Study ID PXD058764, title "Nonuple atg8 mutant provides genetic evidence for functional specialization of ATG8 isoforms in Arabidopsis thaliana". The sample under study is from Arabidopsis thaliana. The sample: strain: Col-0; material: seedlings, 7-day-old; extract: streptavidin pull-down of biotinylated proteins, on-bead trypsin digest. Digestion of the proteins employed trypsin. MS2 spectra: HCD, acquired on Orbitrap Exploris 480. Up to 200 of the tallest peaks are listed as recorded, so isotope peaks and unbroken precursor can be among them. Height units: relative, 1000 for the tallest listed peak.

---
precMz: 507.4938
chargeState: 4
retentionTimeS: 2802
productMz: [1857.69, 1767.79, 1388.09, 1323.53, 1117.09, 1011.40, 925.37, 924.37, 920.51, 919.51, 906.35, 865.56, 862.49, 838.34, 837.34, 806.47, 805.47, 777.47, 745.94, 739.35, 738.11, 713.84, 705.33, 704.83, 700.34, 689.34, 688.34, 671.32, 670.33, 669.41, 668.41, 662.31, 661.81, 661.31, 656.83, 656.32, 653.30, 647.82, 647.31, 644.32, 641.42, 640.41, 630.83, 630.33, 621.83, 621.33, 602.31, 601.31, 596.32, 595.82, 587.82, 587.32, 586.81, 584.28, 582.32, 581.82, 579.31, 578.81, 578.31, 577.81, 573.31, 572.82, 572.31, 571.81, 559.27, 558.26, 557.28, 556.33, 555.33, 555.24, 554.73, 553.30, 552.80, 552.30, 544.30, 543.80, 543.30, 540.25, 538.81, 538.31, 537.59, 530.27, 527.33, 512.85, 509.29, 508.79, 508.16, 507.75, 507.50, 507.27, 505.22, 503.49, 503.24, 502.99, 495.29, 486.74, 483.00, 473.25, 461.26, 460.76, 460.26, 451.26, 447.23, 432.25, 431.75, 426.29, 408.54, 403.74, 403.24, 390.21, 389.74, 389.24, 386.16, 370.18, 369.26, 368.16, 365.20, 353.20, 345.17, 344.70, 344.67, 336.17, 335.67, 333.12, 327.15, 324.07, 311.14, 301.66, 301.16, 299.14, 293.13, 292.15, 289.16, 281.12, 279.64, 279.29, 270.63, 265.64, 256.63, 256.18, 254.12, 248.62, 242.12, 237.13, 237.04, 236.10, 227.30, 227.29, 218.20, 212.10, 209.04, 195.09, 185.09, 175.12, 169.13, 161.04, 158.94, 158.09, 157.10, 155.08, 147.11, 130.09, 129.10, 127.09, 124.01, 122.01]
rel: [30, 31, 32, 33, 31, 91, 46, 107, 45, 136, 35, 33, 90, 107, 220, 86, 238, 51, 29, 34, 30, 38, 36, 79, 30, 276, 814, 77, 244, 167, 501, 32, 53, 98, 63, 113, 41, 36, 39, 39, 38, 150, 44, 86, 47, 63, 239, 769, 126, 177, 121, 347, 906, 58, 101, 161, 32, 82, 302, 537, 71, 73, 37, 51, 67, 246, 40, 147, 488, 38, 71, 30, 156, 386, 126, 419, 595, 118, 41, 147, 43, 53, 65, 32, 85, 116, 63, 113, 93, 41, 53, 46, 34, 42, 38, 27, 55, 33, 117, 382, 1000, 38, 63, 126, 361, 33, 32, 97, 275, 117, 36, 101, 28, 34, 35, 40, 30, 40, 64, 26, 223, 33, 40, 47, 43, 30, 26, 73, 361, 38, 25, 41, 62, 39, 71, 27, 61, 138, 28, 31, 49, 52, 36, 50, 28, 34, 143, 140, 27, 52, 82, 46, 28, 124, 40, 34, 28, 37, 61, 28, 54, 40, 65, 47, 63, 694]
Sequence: RVLGQ[Ammonia-loss]LHGGPSSC[Methylthio]SATGTNR 70%; something unlisted 30%
Measured neutral mass: 2025.946 Da
Annotation:
internal GP-CO: 127.09
internal GP: 155.08
internal PS-CO: 157.10
y1-NH3: 158.09
y1: 175.12
internal PS: 185.09
internal HG: 195.09
internal SC[Methylthio]-CO: 209.04
internal GGP: 212.10
internal SC[Methylthio]: 237.04
internal GPS: 242.12
b2: 256.18
y5-H2O++: 265.64
y2: 289.16
internal GGPS: 299.14
y6-H2O++: 301.16
y6-H2O++ isotope: 301.66
internal SSC[Methylthio]: 324.07
y7-H2O++: 344.67
y7-H2O++ isotope: 345.17
internal LHGG: 365.20
b3: 369.26
y3: 390.21
b4: 426.29
y4: 447.23
b9++: 451.26
precursor-H2O++++: 502.99
precursor-NH3++++: 503.24
precursor-NH3++++ isotope: 503.49
precursor++++: 507.50
precursor++++ isotope: 507.75
internal PSSC[Methylthio]S: 508.16
y5-H2O: 530.27
b11++: 543.30
b11++ isotope: 543.80
b11++ 2nd isotope: 544.30
y11-H2O++: 554.73
y11-H2O++ isotope: 555.24
b12-H2O++: 577.81
b12-H2O++ isotope: 578.31
b12-H2O++ 2nd isotope: 578.81
b12-H2O++ 3rd isotope: 579.31
b12++: 586.81
b12++ isotope: 587.32
b12++ 2nd isotope: 587.82
y6-H2O: 601.31
y6-H2O isotope: 602.31
b13++: 661.31
b13++ isotope: 661.81
b13++ 2nd isotope: 662.31
y7-H2O: 688.34
y7-H2O isotope: 689.34
b14++: 704.83
b14++ isotope: 705.33
y8-H2O: 837.34
y8-H2O isotope: 838.34
y9-H2O: 924.37
y9-H2O isotope: 925.37
y10-H2O: 1011.40